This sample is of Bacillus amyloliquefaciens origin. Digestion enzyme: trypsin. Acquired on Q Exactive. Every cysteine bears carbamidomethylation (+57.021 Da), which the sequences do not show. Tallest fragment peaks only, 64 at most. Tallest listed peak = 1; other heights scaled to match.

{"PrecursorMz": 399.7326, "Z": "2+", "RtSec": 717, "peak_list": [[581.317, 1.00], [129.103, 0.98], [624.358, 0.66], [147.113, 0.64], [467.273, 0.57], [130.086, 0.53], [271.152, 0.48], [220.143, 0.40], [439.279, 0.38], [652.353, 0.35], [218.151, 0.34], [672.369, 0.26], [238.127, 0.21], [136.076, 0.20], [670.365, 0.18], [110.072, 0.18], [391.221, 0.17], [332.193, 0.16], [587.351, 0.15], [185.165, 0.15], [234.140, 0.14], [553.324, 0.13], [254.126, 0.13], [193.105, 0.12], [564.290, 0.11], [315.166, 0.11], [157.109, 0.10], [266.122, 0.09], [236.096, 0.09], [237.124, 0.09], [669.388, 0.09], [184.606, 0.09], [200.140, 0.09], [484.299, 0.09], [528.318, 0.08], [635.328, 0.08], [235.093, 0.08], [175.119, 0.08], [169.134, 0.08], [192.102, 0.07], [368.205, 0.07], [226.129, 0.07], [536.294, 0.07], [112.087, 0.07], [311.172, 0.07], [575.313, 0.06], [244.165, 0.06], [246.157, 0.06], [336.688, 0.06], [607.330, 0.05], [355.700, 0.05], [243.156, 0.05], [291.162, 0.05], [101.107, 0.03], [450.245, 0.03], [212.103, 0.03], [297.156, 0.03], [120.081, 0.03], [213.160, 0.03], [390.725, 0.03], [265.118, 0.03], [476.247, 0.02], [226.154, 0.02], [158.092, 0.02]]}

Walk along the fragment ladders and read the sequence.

The precursor ion at m/z 399.7326 carries charge 2+, so its neutral mass is 797.451 Da.

The y series goes from the C-terminus, and its starting value is water plus a proton (19.018):
y1 147.113: +128.095 = K
y2 218.151: +71.038 = A
y3 332.193: +114.042 = N
y5 528.318: +196.125 = a gap that may be P + V (this step gives no order)
What is left from the last y ion to MH+: 270.14 = a gap that may be N + R (this step gives no order)

The b series is read from the N-terminus and starts from a proton (1.007):
b2 271.152: +270.145 = a gap that may be N + R (this step gives no order)
b3 368.205: +97.053 = P
b4 467.273: +99.068 = V
b5 581.317: +114.044 = N
b6 652.353: +71.036 = A
Remaining mass between the last b ion and MH+ - H2O: 128.09 = K

These steps get as far as <270.145>PVNAK, leaving the gaps open.

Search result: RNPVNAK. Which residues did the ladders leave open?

270.145: RN, 270.144 by calculation
Total: 797.451 Da calculated, 797.451 Da from the precursor.

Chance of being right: 0.99
What each peak is:
581.317	b(5)+
129.103	y(1)-H2O+
624.358	a(6)+
147.113	y(1)+
467.273	b(4)+
130.086	y(1)-NH3+
271.152	b(2)+
439.279	a(4)+
652.353	b(6)+
218.151	y(2)+
391.221	p-NH3++
332.193	y(3)+
234.140	b(4)++
553.324	a(5)+
254.126	b(2)-NH3+
564.290	b(5)-NH3+
315.166	y(3)-NH3+
200.140	y(2)-H2O+
528.318	y(5)+
635.328	b(6)-NH3+
368.205	b(3)+
112.087	imm R-NH3
311.172	int NPV
243.156	a(2)+
291.162	b(5)++
101.107	imm K
450.245	b(4)-NH3+
212.103	int NP
390.725	p-H2O++